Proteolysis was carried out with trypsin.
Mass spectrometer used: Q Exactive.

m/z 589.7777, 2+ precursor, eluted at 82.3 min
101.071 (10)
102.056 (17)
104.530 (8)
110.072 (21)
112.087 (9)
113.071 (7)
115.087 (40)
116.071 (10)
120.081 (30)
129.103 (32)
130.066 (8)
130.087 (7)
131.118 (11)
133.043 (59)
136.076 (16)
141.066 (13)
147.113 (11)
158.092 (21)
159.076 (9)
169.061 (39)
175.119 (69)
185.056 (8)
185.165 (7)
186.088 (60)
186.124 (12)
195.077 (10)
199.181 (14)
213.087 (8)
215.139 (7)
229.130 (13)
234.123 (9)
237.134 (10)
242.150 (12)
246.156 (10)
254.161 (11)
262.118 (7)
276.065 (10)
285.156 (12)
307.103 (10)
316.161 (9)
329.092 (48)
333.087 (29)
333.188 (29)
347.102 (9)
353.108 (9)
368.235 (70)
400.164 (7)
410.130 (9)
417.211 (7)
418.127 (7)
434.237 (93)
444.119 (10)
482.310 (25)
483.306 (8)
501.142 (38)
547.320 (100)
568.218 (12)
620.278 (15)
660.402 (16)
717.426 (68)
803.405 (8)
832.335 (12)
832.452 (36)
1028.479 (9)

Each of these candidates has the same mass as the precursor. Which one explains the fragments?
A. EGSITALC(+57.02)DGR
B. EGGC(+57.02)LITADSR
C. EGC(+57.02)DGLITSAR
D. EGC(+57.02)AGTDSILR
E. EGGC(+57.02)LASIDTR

Choose C, EGC(+57.02)DGLITSAR. Count the b and y ions that match: 2 for A, 1 for B, 9 for C, 3 for D and 1 for E.

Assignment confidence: firm, 99%
Fragment matches: a1 at 102.056, imm(R-NH3) at 112.087, imm(C(cam)) at 133.043, y1-NH3 at 158.092, a2 at 159.076, b2-H2O at 169.061, y1 at 175.119, IT internal at 215.139, y2-NH3 at 229.130, y2 at 246.156, C(+57.02)D internal at 276.065, y3-NH3 at 316.161, b3-H2O at 329.092, GC(+57.02)D internal at 333.087, y3 at 333.188, b3 at 347.102, y4-NH3 at 417.211, y4 at 434.237, b4-H2O at 444.119, b5-H2O at 501.142, y5 at 547.320, y6 at 660.402, y7 at 717.426, y8 at 832.452